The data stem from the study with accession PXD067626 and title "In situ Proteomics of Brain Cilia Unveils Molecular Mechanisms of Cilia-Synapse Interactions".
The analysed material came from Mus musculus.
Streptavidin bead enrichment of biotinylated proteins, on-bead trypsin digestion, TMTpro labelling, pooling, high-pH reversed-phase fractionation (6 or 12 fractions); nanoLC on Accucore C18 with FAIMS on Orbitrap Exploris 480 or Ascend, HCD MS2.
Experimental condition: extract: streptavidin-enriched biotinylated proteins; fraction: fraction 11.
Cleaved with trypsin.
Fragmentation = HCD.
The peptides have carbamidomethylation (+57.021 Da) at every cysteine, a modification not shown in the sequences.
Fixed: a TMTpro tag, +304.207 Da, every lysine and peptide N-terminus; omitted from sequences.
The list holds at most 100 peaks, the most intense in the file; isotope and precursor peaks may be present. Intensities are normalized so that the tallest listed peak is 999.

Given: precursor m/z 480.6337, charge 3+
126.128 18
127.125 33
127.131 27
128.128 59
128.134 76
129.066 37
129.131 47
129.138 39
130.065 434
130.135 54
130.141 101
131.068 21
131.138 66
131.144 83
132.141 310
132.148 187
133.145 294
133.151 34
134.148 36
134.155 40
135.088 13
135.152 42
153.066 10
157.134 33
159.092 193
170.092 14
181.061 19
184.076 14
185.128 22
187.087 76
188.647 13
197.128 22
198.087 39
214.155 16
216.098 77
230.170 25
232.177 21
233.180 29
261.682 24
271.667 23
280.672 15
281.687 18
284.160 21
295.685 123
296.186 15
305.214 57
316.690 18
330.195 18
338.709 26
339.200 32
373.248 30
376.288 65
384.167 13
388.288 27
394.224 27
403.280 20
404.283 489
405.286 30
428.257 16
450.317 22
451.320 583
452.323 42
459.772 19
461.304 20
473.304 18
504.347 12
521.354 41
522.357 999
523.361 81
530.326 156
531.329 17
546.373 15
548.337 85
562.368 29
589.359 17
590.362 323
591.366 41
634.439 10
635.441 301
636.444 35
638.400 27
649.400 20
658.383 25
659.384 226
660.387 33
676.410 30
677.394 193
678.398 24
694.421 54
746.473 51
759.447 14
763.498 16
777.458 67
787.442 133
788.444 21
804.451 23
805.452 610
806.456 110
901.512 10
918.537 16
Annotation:
126.128,reporter ion
127.125,reporter ion
127.131,reporter ion
128.128,reporter ion
128.134,reporter ion
129.131,reporter ion
129.138,reporter ion
130.135,reporter ion
130.141,reporter ion
131.138,reporter ion
131.144,reporter ion
132.141,reporter ion
132.148,reporter ion
133.145,reporter ion
133.151,reporter ion
134.148,reporter ion
134.155,reporter ion
135.152,reporter ion
157.134,int LA-CO
159.092,immonium W
185.128,int LA
198.087,int SQ-H2O
216.098,int SQ
261.682,y2++
305.214,tag ion
376.288,a1+
404.283,b1+
405.286,b1+ isotope
451.320,y1+
452.323,y1+ isotope
504.347,y2-H2O+
522.357,y2+
523.361,y2+ isotope
562.368,a2+
590.362,b2+
591.366,b2+ isotope
635.441,y3+
636.444,y3+ isotope
649.400,a3+
659.384,b3-H2O+
660.387,b3-H2O+ isotope
677.394,b3+
678.398,b3+ isotope
746.473,y4-NH3+
763.498,y4+
777.458,a4+
787.442,b4-H2O+
788.444,b4-H2O+ isotope
805.452,b4+
806.456,b4+ isotope
901.512,b5-NH3+
918.537,b5+
Sequence: VWSQLAK (99%)
Mods: only the fixed ones
Formula: C55[13C]14H112N12[15N]4O16
Monoisotopic mass: 1438.8793 Da
Precursor mass error: -0.0 ppm
Explained intensity: 78%
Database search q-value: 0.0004